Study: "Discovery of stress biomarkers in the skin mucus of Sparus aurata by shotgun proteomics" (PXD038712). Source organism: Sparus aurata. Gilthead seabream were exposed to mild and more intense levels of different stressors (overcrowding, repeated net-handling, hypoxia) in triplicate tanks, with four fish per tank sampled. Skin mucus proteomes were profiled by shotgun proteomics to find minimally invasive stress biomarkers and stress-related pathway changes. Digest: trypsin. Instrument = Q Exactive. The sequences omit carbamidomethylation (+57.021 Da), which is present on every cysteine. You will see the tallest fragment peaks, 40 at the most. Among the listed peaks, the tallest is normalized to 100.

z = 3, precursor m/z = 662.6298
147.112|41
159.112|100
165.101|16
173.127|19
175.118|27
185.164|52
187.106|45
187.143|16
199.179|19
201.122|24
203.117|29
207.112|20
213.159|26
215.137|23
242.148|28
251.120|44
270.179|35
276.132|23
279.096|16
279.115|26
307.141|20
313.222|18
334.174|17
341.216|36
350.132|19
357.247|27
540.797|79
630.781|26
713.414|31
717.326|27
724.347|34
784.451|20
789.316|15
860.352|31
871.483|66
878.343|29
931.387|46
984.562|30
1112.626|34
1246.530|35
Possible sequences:
1. SVFMFQSDIAAEESHCK	near certain, 99%
Mods: only the fixed ones
Monoisotopic mass: 1984.8659 Da
Precursor error: +0.8 ppm
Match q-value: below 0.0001
Source protein: Envoplakin-like (LOC115575925, A0A671U1Y1)
Stretches of unproven order: S1-V2, M4-Q6, S7-I9, E12-H15
Peak identities:
147.11 → y1
159.11 → a2
187.11 → b2
307.14 → y2
334.17 → b3
789.32 → y6
860.35 → y7
931.39 → y8
1246.53 → y11